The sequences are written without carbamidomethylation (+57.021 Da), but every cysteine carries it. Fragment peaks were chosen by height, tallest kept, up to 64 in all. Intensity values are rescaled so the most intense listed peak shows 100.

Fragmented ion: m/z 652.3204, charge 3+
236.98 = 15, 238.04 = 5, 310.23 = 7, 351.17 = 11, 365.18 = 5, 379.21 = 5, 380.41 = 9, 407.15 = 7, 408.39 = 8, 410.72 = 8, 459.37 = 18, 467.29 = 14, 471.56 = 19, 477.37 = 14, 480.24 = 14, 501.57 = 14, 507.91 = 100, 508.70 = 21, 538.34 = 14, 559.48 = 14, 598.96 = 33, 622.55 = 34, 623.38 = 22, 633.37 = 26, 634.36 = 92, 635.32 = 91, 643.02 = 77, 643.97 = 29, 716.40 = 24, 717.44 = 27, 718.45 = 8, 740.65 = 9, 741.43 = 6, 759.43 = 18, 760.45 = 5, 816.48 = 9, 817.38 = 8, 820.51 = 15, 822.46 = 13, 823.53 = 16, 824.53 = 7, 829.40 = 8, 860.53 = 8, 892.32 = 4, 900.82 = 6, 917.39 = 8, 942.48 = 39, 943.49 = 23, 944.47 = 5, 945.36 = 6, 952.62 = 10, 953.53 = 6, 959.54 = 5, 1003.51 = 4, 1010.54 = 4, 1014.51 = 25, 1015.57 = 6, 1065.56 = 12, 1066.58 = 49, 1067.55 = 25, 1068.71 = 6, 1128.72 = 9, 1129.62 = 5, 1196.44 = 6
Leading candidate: GRLPSDDVIGEGPGETEAR
ID confidence: 90%
Alternatives: none close
PTMs: none
Calculated monoisotopic mass: 1953.9392 Da
Bond coverage: 6 of 18
Species: Homo sapiens
Neutral mass: 1953.939 Da
Residues whose order the peaks leave open: R2-I9, P13-E15, T16-R19
Annotation: 310.23 is b3-NH3, 380.41 is y7++, 407.15 is b4-NH3, 477.37 is b9++, 501.57 is y10++, 598.96 is b12++, 633.37 is y18+++, 740.65 is b15++, 759.43 is y7, 760.45 is y7 13C, 816.48 is y8, 822.46 is b8-H2O, 823.53 is b8-NH3, 824.53 is b8-NH3 13C, 945.36 is y9, 1010.54 is b10

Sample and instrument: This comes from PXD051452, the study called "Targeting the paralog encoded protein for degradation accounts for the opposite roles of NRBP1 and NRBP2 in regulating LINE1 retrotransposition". The sample material stems from Homo sapiens. The sample: strain: MCF-7; material: cells; extract: immunoprecipitate, in-gel trypsin digest. Proteins were subjected to digestion with trypsin. Fragment m/z values are accurate only to about 0.5.